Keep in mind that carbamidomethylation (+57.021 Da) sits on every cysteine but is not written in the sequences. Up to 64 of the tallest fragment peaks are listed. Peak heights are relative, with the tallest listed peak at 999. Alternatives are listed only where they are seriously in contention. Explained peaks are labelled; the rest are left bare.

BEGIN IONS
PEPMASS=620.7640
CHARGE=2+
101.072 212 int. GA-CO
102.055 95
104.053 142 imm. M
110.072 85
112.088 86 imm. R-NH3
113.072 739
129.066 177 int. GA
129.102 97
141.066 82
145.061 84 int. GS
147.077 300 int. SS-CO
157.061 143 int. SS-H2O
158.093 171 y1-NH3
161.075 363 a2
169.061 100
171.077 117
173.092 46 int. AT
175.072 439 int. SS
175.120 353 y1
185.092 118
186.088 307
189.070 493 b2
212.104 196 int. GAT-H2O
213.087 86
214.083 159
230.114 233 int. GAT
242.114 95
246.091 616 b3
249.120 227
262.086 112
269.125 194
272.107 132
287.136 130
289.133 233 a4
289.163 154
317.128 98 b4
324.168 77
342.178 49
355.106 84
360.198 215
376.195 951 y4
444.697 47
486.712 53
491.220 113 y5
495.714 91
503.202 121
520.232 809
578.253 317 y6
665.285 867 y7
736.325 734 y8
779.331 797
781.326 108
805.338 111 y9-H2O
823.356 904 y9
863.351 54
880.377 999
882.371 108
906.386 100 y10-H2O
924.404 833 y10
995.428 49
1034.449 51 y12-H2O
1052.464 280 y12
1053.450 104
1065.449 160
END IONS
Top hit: GMGATSASSDGSGR (0.99)
Modified residues: none
Formula: C45H77N17O22S
Theoretical neutral mass: 1239.5150 Da
Explained intensity: 58%
Backbone bonds with an ion: 10 of 13
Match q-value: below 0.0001
Species: Neurospora crassa
Observed mass: 1239.513 Da

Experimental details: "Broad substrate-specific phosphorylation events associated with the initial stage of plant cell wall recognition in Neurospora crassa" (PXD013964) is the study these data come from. The sample was obtained from Neurospora crassa. Recorded for this sample: strain: FGSC 2489; genotype: wild type; medium: Vogel's salts, pre-grown on 2% sucrose; treatment: D-xylose; dose: 2 mM; time: 2 minute. Proteins were digested with trypsin. Spectrometer: Q Exactive.